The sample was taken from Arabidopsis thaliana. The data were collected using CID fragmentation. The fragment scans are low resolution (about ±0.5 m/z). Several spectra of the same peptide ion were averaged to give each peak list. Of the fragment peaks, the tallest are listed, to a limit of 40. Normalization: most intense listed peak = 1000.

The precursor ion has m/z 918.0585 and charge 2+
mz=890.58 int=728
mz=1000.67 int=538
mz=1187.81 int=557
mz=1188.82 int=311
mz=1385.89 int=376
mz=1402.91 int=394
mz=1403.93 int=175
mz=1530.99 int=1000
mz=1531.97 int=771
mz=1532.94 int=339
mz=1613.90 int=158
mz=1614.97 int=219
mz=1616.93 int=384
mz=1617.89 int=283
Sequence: (+304.21)-ELTGLQPIVEK(+304.21)
Probability: 60%
Annotated peaks: 1187.81 y8 | 1188.82 y8 isotope